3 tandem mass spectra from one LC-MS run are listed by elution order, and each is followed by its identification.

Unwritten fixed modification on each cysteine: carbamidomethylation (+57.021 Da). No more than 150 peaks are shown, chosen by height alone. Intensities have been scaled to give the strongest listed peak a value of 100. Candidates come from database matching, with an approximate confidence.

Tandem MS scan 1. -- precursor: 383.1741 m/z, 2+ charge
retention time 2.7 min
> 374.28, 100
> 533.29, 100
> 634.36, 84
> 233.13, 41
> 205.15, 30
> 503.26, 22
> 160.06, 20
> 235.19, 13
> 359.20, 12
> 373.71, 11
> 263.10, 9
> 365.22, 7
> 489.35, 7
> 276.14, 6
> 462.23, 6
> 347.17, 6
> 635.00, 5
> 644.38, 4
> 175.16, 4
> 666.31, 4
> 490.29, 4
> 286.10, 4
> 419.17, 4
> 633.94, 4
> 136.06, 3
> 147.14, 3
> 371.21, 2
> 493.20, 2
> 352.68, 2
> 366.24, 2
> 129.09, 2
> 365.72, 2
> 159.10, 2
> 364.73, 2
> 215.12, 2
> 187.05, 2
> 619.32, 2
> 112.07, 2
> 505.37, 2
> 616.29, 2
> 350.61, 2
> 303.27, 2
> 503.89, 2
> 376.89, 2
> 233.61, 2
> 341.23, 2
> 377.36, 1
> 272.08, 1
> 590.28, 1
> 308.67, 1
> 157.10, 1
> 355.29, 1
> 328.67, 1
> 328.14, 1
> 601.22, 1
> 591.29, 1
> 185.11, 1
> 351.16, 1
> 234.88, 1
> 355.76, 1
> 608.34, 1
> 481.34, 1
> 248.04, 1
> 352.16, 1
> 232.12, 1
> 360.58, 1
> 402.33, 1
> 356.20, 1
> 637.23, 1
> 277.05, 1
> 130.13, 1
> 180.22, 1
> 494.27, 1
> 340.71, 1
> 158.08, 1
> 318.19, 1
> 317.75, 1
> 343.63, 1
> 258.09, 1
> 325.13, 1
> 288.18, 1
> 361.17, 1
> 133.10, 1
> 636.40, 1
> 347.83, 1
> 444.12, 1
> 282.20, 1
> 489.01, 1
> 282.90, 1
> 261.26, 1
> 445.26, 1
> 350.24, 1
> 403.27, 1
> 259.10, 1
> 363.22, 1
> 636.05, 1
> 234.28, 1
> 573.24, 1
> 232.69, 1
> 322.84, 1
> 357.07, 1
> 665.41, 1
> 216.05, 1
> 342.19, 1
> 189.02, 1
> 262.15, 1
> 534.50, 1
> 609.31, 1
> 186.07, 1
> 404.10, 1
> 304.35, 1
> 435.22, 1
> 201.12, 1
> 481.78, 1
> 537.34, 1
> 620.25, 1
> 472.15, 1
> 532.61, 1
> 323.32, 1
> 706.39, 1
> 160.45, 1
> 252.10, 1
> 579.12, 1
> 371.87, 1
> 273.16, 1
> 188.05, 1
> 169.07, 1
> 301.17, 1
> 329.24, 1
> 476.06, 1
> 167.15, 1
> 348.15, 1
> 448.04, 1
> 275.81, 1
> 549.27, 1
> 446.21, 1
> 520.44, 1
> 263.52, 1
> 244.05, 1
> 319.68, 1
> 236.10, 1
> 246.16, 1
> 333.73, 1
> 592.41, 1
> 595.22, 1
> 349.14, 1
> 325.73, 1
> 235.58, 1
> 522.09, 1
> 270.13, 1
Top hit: MTADAEK, firm, 99%
Ion assignments:
129.09 y1-H2O
147.14 y1
205.15 a2
233.13 b2
286.10 b3-H2O
347.17 y3
374.28 precursor-H2O 2+
419.17 b4
533.29 y5
634.36 y6

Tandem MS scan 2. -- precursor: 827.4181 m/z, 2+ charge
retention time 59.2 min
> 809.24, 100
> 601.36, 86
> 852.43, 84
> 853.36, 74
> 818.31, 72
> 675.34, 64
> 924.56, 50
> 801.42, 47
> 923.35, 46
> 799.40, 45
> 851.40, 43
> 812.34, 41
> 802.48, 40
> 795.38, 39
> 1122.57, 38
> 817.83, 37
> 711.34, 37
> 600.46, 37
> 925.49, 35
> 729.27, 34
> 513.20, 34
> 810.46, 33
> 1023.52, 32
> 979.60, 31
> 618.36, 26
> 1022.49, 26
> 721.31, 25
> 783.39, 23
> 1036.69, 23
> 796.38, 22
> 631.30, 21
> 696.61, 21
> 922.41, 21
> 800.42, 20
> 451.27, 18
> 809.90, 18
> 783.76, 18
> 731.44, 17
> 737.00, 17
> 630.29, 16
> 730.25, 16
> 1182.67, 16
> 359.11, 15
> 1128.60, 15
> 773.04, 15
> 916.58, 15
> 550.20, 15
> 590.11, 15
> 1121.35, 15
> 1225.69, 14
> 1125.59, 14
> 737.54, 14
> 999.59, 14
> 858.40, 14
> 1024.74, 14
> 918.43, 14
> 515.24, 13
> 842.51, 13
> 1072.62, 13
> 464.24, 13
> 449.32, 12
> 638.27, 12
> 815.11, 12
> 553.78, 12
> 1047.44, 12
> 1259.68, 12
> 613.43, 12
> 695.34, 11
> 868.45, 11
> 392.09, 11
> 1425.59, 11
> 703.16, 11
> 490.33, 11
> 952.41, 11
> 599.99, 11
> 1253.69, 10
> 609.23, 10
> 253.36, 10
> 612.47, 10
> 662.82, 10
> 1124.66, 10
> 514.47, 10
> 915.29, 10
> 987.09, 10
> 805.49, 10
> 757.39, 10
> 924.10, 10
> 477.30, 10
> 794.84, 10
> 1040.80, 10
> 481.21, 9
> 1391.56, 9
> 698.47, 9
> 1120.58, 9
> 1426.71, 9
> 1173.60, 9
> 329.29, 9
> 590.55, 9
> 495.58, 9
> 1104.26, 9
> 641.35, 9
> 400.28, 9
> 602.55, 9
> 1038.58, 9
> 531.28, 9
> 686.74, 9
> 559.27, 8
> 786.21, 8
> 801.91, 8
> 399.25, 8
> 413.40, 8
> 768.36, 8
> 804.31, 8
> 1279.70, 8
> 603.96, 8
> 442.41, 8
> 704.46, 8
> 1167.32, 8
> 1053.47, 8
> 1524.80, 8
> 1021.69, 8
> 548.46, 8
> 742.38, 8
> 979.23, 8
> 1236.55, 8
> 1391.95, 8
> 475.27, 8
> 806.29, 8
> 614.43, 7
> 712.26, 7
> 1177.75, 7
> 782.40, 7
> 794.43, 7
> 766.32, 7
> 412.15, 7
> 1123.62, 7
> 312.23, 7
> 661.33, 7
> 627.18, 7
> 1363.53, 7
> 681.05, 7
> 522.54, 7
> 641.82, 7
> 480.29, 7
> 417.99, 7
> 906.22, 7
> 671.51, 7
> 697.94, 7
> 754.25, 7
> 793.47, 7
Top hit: VISTAGSLLHGPEGCR, firm, 99%
Ion assignments:
392.09 y3
618.36 y5
675.34 y6
794.43 y7-H2O
795.38 y7-NH3
796.38 y7-NH3 isotope
812.34 y7
818.31 precursor-H2O 2+
842.51 b9
925.49 y8
979.60 b10
1036.69 b11
1038.58 y9
1125.59 y10
1182.67 y11
1236.55 y12-NH3
1253.69 y12

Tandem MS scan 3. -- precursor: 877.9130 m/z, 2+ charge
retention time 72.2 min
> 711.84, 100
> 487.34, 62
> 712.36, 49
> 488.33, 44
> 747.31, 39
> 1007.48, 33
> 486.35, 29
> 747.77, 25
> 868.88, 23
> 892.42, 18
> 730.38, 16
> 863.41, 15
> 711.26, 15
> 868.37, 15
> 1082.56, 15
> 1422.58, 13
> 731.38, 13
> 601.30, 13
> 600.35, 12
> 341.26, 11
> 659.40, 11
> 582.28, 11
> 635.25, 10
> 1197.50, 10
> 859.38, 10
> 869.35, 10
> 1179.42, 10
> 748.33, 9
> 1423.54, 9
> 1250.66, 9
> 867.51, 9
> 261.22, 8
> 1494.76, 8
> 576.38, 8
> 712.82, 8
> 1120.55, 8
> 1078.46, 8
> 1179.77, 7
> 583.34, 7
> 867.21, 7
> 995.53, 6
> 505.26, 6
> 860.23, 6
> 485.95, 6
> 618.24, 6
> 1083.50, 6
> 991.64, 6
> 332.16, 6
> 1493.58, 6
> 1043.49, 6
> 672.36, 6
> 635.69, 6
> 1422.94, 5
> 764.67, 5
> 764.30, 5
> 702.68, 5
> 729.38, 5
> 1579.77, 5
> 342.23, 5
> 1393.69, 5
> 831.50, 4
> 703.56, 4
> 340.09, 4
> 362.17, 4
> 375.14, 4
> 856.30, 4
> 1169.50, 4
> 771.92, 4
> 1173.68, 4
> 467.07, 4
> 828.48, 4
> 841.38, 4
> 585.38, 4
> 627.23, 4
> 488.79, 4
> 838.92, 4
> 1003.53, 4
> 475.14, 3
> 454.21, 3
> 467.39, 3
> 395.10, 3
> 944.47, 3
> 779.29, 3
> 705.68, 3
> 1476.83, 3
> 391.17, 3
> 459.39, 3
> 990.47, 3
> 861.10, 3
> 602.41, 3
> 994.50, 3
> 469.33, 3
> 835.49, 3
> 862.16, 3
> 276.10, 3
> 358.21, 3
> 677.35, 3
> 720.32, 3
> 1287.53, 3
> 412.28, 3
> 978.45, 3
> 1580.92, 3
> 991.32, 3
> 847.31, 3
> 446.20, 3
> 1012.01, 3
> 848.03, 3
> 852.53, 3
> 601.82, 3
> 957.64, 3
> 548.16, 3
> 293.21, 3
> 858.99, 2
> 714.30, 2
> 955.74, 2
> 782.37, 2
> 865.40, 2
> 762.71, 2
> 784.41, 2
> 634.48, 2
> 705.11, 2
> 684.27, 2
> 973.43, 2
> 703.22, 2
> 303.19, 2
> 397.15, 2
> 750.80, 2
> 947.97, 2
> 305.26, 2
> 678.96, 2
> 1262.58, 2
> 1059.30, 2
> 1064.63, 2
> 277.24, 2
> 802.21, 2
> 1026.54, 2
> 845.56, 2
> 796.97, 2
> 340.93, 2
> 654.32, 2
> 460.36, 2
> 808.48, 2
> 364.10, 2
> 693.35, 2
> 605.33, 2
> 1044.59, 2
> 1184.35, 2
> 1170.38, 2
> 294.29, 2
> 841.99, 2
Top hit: LVYEATADGAECLTGGK, firm, 99%
Ion assignments:
261.22 y3
358.21 b3-H2O
362.17 y4
475.14 y5
487.34 b4-H2O
505.26 b4
576.38 b5
635.25 y6
659.40 b6-H2O
677.35 b6
730.38 b7-H2O
747.31 y7-NH3
764.30 y7
863.41 b8
868.88 precursor-H2O 2+
892.42 y9
973.43 b10-H2O
990.47 y10-NH3
1007.48 y10
1078.46 y11
1120.55 b11
1179.42 y12
1250.66 y13
1262.58 b12-H2O
1393.69 b13
1494.76 b14

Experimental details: The sample was sourced from Prymnesium parvum. Protein cleavage by trypsin. Measured on Orbitrap Fusion (CID). Fragment m/z values are accurate only to about 0.5.